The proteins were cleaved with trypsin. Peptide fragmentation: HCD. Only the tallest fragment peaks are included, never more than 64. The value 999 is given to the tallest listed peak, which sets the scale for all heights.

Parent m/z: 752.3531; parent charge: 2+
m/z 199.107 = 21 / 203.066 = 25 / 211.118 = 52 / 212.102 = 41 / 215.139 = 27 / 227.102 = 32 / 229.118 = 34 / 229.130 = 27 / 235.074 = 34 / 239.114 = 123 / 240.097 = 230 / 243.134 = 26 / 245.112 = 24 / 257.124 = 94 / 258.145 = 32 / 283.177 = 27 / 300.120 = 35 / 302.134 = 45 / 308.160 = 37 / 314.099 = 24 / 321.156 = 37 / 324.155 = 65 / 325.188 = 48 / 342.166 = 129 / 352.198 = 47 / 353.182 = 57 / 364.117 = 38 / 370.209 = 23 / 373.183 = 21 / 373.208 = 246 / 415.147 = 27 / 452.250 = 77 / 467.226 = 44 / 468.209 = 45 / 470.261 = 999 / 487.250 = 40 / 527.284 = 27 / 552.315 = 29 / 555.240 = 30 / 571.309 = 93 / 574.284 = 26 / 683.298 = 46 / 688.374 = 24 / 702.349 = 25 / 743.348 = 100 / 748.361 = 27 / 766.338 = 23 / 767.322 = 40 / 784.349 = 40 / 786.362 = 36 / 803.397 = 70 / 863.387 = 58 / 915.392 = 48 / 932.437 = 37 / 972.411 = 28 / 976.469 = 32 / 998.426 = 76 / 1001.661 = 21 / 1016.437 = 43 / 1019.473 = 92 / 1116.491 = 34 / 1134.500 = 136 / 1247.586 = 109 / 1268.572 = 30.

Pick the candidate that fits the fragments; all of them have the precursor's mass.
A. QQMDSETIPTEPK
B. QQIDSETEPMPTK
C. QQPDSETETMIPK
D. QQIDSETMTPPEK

Option D. b and y ions matched: 4 for A, 8 for B, 3 for C and 11 for D.

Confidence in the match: 99%
Fragment annotation: {"470.261": "y4", "373.208": "y3", "240.097": "b2-NH3", "1134.500": "y10", "239.114": "b2-H2O", "1247.586": "y11", "743.348": "precursor-H2O(2+)", "257.124": "b2", "571.309": "y5", "1019.473": "y9", "452.250": "y4-H2O", "803.397": "y7", "324.155": "int. PPE", "353.182": "b3-NH3", "915.392": "b8-H2O", "352.198": "b3-H2O", "683.298": "b6-H2O", "468.209": "b4-NH3", "467.226": "b4-H2O", "1016.437": "b9-H2O", "784.349": "b7-H2O", "932.437": "y8", "229.118": "int. ID", "1116.491": "y10-H2O", "258.145": "y2-H2O", "227.102": "int. PE", "555.240": "b5-NH3", "229.130": "a2", "702.349": "y6", "203.066": "int. DS", "370.209": "b3", "199.107": "int. TP"}